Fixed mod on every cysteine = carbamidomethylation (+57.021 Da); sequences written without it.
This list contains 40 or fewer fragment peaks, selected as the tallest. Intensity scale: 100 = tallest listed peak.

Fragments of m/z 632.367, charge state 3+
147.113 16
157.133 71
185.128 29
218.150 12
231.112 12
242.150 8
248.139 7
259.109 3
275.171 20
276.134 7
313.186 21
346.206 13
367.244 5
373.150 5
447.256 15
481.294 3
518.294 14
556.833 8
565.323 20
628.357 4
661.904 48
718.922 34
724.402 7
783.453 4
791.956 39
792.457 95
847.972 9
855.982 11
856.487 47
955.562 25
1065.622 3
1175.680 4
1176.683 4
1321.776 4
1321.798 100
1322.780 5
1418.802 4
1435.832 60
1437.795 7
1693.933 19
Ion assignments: 147.11 [y1 +K] | 218.15 [y2 +A] | 275.17 [y3 +G] | 346.21 [y4 +A] | 447.26 [y5 +T] | 518.29 [y6 +A] | 955.56 [y10] | 1321.80 [y13 +PLR] | 1435.83 [y14 +N] | 791.96 [y15++ +F] | 855.98 [y16++ +Q] | 185.13 [b2 +AL] | 313.19 [b3 +Q] | 1418.80 [y14-NH3] | 1693.93 [y16-NH3] | 157.13 [a2] | 242.15 [internal LQ] | 248.14 [internal QF-CO] | 276.13 [internal QF] | 367.24 [internal PLR]
Sequences that fit:
- ALQFNPLRPQVLATAGAK (99%)
Modified residues: none; Molecular formula: C86H143N25O23; Monoisotopic mass: 1894.0789 Da; Intensity explained: 60%; Backbone bonds with an ion: 11 of 17

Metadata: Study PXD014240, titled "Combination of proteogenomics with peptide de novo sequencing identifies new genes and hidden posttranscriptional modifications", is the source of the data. Species sampled: Sordaria macrospora. Recorded for this sample: strain: R19027 (wild type); genotype: wild type; genome: PRJNA391581; material: mycelium; time: 7 days; medium: BMM liquid medium; method: trypsin digestion, pH 8. Enzyme: trypsin.